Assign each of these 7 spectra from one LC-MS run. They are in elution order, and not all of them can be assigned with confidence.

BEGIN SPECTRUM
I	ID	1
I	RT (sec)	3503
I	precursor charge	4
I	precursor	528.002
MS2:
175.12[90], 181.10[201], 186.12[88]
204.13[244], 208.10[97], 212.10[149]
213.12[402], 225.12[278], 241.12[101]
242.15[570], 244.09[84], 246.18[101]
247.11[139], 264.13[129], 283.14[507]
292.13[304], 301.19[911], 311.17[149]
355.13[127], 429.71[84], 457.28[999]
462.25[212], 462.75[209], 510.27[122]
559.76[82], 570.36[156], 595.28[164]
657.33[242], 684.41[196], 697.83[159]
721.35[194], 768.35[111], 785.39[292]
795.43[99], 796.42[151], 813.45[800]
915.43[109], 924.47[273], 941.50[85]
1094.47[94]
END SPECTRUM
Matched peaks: none
Candidates: not identified

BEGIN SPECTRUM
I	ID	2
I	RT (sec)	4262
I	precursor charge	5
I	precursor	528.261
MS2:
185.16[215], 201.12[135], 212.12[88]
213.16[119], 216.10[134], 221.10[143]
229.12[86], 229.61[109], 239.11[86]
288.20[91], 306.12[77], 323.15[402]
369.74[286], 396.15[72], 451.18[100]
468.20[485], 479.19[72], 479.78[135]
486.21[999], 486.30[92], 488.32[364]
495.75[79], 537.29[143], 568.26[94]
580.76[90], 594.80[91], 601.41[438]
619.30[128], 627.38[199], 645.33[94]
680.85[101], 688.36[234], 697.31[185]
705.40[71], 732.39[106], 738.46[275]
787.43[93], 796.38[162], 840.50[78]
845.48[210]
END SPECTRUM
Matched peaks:
y2 288.20
y4 488.32
y5 601.41
y6 738.46
y6^2+ 369.74
y8^2+ 479.78
y9^2+ 537.29
y10^2+ 594.80
y11^2+ 645.33
y12^2+ 680.85
b2 323.15
b3 486.21
b2-NH3 306.12
b3-H2O 468.20
b9-H2O^2+ 580.76
internal-VL-CO 185.16
internal-TV 201.12
internal-VL 213.16
internal-VE 229.12
internal-HT 239.11
Candidates:
* (cam)-HQYPVEEHTVATDDGYHLTVLR | 40%
* H(cam)QYPVEEHTVATDDGYHLTVLR | 30%

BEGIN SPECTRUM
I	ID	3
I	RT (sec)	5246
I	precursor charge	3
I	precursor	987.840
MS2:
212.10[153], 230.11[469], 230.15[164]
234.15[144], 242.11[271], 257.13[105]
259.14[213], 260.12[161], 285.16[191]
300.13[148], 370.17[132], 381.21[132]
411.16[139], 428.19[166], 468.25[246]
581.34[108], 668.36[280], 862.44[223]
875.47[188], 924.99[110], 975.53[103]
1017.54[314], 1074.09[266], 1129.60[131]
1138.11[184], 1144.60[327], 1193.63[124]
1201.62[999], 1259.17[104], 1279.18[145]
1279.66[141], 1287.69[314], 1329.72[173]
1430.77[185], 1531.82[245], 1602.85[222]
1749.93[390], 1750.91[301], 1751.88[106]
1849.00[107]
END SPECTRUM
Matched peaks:
y2 234.15
y3 381.21
y4 468.25
y6 668.36
y7 862.44
y8 975.53
y10 1201.62
y11 1329.72
y12 1430.77
y13 1531.82
y14 1602.85
y15 1749.93
y15^2+ 875.47
y16 1849.00
y16^2+ 924.99
y18^2+ 1017.54
y19^2+ 1074.09
y20^2+ 1138.11
y22^2+ 1259.17
b3 260.12
y20-NH3^2+ 1129.60
y21-NH3^2+ 1193.63
b3-H2O 242.11
b4-H2O 370.17
internal-TQ-H2O 212.10
internal-TQ 230.11
internal-TK 230.15
internal-QQ 257.13
internal-NAV 285.16
internal-QGN 300.13
Candidates:
* SATQGNQQINAVFATTKPEIH(cam)SLSFSK | 75%

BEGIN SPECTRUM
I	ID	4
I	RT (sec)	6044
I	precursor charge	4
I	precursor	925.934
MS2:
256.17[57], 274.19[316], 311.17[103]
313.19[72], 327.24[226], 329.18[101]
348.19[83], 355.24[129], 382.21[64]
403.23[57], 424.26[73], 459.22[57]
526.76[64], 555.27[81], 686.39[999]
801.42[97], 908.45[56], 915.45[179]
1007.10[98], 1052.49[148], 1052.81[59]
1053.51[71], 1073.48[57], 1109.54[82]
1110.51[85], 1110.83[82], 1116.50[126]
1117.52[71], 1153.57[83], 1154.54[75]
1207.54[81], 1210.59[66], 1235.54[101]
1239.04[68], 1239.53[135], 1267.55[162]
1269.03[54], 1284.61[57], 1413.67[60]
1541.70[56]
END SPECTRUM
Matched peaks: none
Candidates: unidentified

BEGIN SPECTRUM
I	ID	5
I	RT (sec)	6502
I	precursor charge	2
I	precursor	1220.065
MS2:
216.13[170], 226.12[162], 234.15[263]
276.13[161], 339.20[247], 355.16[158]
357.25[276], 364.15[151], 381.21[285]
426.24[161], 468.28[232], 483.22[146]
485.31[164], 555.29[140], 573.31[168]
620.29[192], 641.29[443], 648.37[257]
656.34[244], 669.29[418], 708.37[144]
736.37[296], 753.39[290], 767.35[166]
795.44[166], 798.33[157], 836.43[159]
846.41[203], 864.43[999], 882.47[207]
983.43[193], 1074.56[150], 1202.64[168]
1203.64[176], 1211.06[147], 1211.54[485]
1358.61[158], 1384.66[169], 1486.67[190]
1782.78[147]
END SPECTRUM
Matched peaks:
y2 234.15
y3 381.21
y5 656.34
y11 1384.66
y2-H2O 216.13
p-H2O^2+ 1211.06
p-NH3^2+ 1211.54
Candidates:
* QS(-h2o)FEVPEQQHFTDLDFQFSK | 15%
* QSFEVPE(-h2o)QQHFTDLDFQFSK | 10%
* QSFE(-h2o)VPEQQHFTDLDFQFSK | 10%

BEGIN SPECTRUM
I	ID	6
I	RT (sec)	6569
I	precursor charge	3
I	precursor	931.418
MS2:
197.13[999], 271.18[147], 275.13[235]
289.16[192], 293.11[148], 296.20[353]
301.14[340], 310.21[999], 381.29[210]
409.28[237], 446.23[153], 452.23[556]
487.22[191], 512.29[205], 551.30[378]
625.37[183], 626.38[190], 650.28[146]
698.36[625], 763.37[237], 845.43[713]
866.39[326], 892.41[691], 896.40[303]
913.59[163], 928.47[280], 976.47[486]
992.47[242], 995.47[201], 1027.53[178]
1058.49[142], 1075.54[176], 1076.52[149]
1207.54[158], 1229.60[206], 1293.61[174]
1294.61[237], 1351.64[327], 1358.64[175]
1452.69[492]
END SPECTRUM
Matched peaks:
y2 289.16
y3 452.23
y4 551.30
y5 698.36
y6 845.43
y7 992.47
y10 1293.61
b2 301.14
b3 487.22
b4 650.28
b5 763.37
b6 892.41
b9 1207.54
y7-CH4SO 928.47
y8-CH4SO 1027.53
y10-CH4SO 1229.60
y11-CH4SO 1358.64
b8-H2O 1058.49
y10 13C 1294.61
Candidates:
* (+26)-HHWYLEPSMYESDVM(ox)FFVYNR | 45%
* (+26)-HHWYLEPSM(ox)YESDVMFFVYNR | 30%

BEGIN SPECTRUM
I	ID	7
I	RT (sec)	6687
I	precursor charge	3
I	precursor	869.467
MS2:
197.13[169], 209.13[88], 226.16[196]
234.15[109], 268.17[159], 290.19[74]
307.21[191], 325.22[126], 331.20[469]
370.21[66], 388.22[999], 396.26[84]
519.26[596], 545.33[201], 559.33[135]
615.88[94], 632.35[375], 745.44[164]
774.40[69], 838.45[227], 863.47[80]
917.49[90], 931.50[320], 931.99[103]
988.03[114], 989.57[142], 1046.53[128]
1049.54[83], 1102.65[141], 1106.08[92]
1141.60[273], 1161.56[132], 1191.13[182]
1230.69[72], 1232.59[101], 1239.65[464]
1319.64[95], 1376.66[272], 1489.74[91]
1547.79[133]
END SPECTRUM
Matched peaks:
y2 234.15
y3 331.20
y4 388.22
y5 519.26
y6 632.35
y8 931.50
y9 1046.53
y10 1161.56
y11 1232.59
y12 1319.64
y13 1376.66
y14 1489.74
y21^2+ 1141.60
y22^2+ 1191.13
y23^2+ 1239.65
b2 226.16
b3 325.22
b4 396.26
b10^2+ 559.33
b11^2+ 615.88
b16^2+ 838.45
b18^2+ 988.03
y4-H2O 370.21
b2-NH3 209.13
b3-H2O 307.21
p-H2O^3+ 863.47
internal-PV 197.13
internal-PVA 268.17
Candidates:
* KPVALLMH(cam)GLLGSADDWLLMGPSK | 55%
* KPVALLM(cam)HGLLGSADDWLLMGPSK | 15%

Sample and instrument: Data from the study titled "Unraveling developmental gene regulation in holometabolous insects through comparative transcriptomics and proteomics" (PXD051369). This one is from Bombyx mori. Sample conditions: material: whole animal; time: egg, freshly laid (white); stage: egg. Proteins were proteolysed with trypsin. The instrument in this experiment was Orbitrap Exploris 480; ions were fragmented by HCD.